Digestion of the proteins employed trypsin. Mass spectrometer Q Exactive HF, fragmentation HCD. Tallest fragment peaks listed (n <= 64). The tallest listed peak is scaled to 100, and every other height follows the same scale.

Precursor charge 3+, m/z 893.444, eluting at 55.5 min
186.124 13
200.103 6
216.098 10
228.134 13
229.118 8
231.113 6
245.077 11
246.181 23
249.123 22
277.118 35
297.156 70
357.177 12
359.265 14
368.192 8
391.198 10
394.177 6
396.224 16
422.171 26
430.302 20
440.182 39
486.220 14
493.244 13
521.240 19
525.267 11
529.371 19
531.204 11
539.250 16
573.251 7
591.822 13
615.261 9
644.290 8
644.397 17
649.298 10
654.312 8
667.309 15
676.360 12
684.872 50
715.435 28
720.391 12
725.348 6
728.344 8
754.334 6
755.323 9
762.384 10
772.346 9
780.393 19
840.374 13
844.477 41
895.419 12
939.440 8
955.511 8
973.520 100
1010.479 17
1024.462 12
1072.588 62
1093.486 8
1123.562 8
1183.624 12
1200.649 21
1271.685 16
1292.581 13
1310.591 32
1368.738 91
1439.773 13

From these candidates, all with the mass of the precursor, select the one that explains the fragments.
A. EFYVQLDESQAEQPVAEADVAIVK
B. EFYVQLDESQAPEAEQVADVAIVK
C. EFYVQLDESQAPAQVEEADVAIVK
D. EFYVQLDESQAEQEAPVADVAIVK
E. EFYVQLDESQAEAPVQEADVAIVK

C
The counts of b and y ions that match are 19 for A, 19 for B, 23 for C, 18 for D and 19 for E.

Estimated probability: 99%
Marked peaks:
y2 246.18
y3 359.27
y4 430.30
y5 529.37
y6 644.40
y7 715.44
y8 844.48
y9 973.52
y10 1072.59
y11 1200.65
y12 1271.69
y13 1368.74
y13++ 684.87
y14 1439.77
y14++ 720.39
b2 277.12
b3 440.18
b4 539.25
b5 667.31
b6 780.39
b7 895.42
b8 1024.46
b11 1310.59
y9-H2O 955.51
y11-NH3 1183.62
y11-H2O++ 591.82
y13-NH3++ 676.36
b3-H2O 422.17
b4-H2O 521.24
b5-H2O 649.30
b6-H2O 762.38
b9-H2O 1093.49
b11-H2O 1292.58
a2 249.12
QA internal 200.10
SQ internal 216.10
VQ internal 228.13
LD internal 229.12
DE internal 245.08
QAP internal 297.16
QLD internal 357.18
QAPA internal 368.19
YVQ internal 391.20
PAQV internal 396.22
QLDE internal 486.22
PAQVE internal 525.27
PAQVEE internal 654.31